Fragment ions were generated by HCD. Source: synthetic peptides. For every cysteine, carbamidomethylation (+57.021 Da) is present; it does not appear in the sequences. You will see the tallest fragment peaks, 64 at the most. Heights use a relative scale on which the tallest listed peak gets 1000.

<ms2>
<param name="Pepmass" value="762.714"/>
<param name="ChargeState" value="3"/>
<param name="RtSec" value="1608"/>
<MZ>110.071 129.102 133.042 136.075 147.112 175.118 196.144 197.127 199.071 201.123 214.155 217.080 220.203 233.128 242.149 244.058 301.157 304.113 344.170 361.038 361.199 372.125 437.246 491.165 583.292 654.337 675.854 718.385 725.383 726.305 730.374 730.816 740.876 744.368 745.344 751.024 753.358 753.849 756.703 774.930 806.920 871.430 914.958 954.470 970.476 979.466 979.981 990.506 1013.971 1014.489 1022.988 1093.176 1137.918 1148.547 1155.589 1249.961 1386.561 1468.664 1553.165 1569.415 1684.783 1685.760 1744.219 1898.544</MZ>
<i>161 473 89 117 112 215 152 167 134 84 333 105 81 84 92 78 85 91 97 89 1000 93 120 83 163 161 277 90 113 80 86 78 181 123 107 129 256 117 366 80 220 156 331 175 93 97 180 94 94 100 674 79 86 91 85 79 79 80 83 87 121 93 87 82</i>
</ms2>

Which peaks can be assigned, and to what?
ion	m/z
y2	361.199
y17++	1022.988
precursor-H2O+++	756.703
a2	214.155
y15++	914.958
y11++	675.854
y13++	806.920
y1	175.118
b17-H2O++	954.470
y9++	583.292
y14++	871.430
internal SE-H2O	199.071
Imm-Y	136.075
y12++	725.383
internal SE	217.080
y17-NH3++	1014.489
y16++	979.466
y5++	344.170
y17-H2O++	1013.971
y16-H2O++	970.476
b2	242.149
internal SES	304.113
y9-NH3	1148.547
internal LS	201.123

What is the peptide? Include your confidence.
QLSESEYVGKPRQPNPDWR
Certainty: confident

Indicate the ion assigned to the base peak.
The signal at m/z 361.199 is annotated y2: the last 2 residues (WR), charge 1+.

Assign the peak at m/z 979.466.
m/z 979.466 is labelled y16++, which refers to the last 16 residues (ESEYVGKPRQPNPDWR), charge 2+.